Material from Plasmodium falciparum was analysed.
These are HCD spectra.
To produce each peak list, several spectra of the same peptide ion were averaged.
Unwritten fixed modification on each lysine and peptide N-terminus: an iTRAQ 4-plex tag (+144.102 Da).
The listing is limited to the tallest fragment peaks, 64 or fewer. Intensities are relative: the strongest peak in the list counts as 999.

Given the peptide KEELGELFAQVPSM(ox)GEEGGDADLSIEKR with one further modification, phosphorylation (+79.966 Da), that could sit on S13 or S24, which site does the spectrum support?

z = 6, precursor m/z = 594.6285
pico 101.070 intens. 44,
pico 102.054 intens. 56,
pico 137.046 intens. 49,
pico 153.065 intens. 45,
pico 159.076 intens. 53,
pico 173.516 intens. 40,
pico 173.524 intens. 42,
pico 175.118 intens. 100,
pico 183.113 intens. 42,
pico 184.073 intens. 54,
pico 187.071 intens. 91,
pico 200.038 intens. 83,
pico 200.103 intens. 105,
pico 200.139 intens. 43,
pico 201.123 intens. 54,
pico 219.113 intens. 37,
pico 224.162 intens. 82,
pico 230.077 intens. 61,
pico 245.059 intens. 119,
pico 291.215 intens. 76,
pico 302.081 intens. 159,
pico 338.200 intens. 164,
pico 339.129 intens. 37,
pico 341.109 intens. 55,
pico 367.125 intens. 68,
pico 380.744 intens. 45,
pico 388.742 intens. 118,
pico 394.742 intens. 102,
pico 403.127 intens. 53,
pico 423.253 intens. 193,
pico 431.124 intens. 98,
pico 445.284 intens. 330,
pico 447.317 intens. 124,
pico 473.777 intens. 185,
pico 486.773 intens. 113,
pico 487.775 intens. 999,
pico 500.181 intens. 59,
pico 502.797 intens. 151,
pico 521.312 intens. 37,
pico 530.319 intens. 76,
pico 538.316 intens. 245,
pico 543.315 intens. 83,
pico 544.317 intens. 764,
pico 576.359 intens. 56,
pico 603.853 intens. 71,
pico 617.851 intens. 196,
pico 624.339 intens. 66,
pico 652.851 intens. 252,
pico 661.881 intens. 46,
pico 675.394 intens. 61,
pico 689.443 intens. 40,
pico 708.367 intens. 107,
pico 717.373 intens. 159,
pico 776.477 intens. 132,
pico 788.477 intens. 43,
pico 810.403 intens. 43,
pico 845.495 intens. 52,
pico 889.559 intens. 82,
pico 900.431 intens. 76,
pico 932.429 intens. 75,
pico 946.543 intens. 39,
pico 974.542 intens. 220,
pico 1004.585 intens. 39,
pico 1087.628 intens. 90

With the modification at S13, the peptide reads KEELGELFAQVPS(ph)M(ox)GEEGGDADLSIEKR. y6(2+) at 445.284, y8(2+) at 538.316 and y11(2+) at 652.851: consistent with S13, not with S24.

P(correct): 98%
Explained peaks: 101.070: imm. Q; 102.054: imm. E; 159.076: internal-GE-CO; 175.118: y1; 183.113: internal-LS-H2O; 187.071: internal-GE; 200.103: internal-AQ; 201.123: internal-LS; 219.113: internal-FA; 224.162: y2(2+); 230.077: internal-GGD; 338.200: b3(2+); 388.742: y5(2+); 394.742: b4(2+); 423.253: b5(2+); 445.284: y6(2+); 447.317: y2; 487.775: b6(2+); 502.797: y7(2+); 538.316: y8(2+); 544.317: b7(2+); 576.359: y3; 617.851: b8(2+); 624.339: y10(2+); 652.851: y11(2+); 675.394: b3; 689.443: y4; 776.477: y5; 788.477: b4; 810.403: y14(2+); 845.495: b5; 889.559: y6; 946.543: a6; 974.542: b6; 1004.585: y7; 1087.628: b7